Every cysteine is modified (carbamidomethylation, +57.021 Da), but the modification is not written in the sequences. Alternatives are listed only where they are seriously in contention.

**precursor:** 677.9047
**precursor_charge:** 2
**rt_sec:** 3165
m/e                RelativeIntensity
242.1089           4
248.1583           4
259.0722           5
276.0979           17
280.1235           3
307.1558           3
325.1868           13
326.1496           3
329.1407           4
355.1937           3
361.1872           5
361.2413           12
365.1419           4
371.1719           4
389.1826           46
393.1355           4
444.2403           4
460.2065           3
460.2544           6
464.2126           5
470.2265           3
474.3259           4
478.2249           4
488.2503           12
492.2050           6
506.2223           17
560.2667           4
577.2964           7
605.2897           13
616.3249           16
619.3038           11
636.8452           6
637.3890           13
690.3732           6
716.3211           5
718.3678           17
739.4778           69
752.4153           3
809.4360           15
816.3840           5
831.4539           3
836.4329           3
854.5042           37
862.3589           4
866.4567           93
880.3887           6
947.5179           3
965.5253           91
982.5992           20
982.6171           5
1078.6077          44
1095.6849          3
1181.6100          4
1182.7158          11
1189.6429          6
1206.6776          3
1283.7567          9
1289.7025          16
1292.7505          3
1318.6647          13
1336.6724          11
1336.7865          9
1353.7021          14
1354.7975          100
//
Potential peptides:
- ATSIKDPILQLR (99%)
Chemical formula: C60H107N17O18
Calculated mass: 1353.7980 Da
Error: -2.3 ppm
Cleavages seen: 6 of 11
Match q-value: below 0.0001
Protein: Complement component 5 (c5, A0A8C9XJE4)
Residues: 1166-1177
Observed mass: 1353.795 Da
Order not shown by the fragments: P7-R12
Peak assignments:
739.4778 → y6
854.5042 → y7
982.5992 → y8
1095.6849 → y9
1182.7158 → y10
1283.7567 → y11
616.3249 → b6
242.1089 → b3-18
355.1937 → b4-18
809.4360 → b8-17
1354.7975 → precursor
444.2403 → internal-SIKD
Probable co-eluting peptide: M[Oxidation]QIVGGDYILTK, charge 2, m/z 677.35; its peaks: y2 248.1583, b2 276.0979, y3 361.2413, b3 389.1826, y4 474.3259, b4 488.2503, y5 637.3890, y6 752.4153, y8 866.4567, y9 965.5253, y10 1078.6077

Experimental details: Digestion: trypsin. Source instrument: timsTOF Pro.